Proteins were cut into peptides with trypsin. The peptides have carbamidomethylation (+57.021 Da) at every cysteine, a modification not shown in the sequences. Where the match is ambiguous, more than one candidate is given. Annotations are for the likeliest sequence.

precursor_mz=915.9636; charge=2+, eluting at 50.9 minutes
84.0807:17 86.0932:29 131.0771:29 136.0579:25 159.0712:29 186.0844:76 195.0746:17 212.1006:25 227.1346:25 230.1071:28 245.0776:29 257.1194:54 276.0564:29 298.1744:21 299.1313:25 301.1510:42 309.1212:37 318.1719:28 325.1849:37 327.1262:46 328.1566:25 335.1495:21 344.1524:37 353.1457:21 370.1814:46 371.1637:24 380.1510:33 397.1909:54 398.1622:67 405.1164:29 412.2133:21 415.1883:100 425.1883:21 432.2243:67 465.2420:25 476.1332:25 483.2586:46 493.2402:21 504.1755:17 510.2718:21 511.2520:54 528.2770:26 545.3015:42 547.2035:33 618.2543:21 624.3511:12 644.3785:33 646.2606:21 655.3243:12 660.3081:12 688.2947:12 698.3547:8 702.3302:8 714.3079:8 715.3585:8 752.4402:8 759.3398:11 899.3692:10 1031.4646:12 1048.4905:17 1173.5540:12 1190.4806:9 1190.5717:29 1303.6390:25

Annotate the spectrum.
318.1719 -> y3 +NGK; 432.2243 -> y4 +N; 545.3015 -> y5 +L; 644.3785 -> y6 +V; 1048.4905 -> y9 +CDE; 1190.5717 -> y11 +AA; 1303.6390 -> y12 +I; 159.0712 -> b2 +SA; 230.1071 -> b3 +A; 344.1524 -> b4 +N; 415.1883 -> b5 +A; 528.2770 -> b6 +I; 301.1510 -> y3-NH3; 1031.4646 -> y9-NH3; 1173.5540 -> y11-NH3; 212.1006 -> b3-H2O; 327.1262 -> b4-NH3; 397.1909 -> b5-H2O; 398.1622 -> b5-NH3; 510.2718 -> b6-H2O; 511.2520 -> b6-NH3; 624.3511 -> b7-NH3; 131.0771 -> a2; 186.0844 -> int(AN); 245.0776 -> int(DE); 257.1194 -> int(AAN); 328.1566 -> int(AANA); 504.1755 -> int(CDEV); 84.0807 -> Imm-K-NH3

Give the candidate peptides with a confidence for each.
SAANAIIAACDEVLNNGK [almost certain, 99%]

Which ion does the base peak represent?
m/z 415.1883 corresponds to b5, i.e. the first 5 residues (SAANA), charge 1+.